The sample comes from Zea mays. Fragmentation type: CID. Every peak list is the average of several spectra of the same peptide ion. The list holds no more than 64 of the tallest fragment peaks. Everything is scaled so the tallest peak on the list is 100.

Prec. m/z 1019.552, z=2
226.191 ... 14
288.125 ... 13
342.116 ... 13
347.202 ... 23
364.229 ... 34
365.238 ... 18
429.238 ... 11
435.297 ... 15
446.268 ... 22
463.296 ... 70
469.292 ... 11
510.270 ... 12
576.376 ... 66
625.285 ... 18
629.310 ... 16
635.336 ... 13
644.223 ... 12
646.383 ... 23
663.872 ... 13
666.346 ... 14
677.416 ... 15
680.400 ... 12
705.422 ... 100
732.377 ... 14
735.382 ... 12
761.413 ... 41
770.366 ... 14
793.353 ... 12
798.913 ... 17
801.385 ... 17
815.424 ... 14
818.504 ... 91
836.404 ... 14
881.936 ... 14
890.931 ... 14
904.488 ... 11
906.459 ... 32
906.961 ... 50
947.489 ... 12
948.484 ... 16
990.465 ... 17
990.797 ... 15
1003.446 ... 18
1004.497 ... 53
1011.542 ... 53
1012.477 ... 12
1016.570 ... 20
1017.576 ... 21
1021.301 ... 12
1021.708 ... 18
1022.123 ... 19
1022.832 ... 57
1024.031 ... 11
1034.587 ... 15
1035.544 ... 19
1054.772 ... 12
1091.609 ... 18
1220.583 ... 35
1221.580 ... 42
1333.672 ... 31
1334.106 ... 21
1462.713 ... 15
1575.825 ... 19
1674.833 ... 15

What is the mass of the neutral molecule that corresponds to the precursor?
In daltons, 2037.089, from (m/z − 1.00728) × 2.

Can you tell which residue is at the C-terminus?
Residue: arginine (R).

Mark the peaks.
y3 +TAR	347.202
y4 +V	446.268
y6 +SL	646.383
y7 +D	761.413
y8 +W	947.489
y9 +G	1004.497
y11 +SE	1220.583
y12 +L	1333.672
y13 +E	1462.713
y14 +L	1575.825
y15 +V	1674.833
y16²⁺ +H	906.459
b3 +ILH	364.229
b4 +V	463.296
b5 +L	576.376
b6 +E	705.422
b7 +L	818.504
b9 +SE	1034.587
b10 +G	1091.609
y4-NH3	429.238
b9-H2O	1016.570
a4	435.297
b3+i	365.238
y16²⁺+i	906.961
b9-H2O+i	1017.576
y11+i	1221.580

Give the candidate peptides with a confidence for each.
ILHVLELSEGWDSLVTAR
Confidence: near certain

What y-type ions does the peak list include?
y3, y4, y6, y7, y8, y9, y11, y12, y13, y14, y15 and y16.

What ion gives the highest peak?
The m/z 705.422 peak is b6, meaning the first 6 residues (ILHVLE), charge 1+.